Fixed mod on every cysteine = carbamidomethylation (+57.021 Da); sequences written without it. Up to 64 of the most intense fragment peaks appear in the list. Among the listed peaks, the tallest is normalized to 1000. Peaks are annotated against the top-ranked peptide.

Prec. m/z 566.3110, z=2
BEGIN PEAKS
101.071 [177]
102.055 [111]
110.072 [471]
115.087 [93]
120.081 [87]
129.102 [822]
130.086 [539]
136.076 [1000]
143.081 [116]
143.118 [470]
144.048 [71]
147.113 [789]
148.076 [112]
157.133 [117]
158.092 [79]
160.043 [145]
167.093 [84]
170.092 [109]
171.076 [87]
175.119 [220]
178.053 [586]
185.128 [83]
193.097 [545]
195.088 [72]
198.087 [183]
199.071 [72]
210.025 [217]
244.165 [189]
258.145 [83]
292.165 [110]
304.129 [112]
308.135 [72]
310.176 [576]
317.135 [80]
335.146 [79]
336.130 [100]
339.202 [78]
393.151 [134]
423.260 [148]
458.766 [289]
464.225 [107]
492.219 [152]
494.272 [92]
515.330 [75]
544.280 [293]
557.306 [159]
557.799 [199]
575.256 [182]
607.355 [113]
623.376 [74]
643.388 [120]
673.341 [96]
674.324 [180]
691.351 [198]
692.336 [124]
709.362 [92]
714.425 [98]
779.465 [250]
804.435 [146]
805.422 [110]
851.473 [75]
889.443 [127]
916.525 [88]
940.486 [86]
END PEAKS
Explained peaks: 147.11: y1 | 310.18: y2 | 423.26: y3 | 623.38: y5 | 779.47: y7 | 916.53: y8 | 458.77: y8^2+ | 709.36: b7 | 129.10: y1-H2O | 130.09: y1-NH3 | 292.17: y2-H2O | 198.09: b2-H2O | 199.07: b2-NH3 | 335.15: b3-H2O | 336.13: b3-NH3 | 393.15: b4-NH3 | 492.22: b5-NH3 | 691.35: b7-H2O | 692.34: b7-NH3 | 804.44: b8-H2O | 805.42: b8-NH3 | 101.07: a1 | 557.31: prec-H2O^2+ | 557.80: prec-NH3^2+ | 167.09: internal-HG-CO | 195.09: internal-HG | 258.15: internal-GVT | 110.07: H immonium | 136.08: Y immonium
Candidate: QSHGVTVLYK
Assignment confidence: 0.99
Mods: none; Elemental formula: C51H82N14O15; Precursor mass error: -0.8 ppm; Measured neutral mass: 1130.607 Da

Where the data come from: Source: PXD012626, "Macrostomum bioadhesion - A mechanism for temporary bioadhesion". Organism: Macrostomum lignano. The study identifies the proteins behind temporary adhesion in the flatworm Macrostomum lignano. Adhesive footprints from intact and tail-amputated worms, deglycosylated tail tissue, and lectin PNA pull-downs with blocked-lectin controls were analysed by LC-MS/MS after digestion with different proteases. Proteolysis: trypsin. Mass spectrometer: Q Exactive. Fragmentation method: HCD.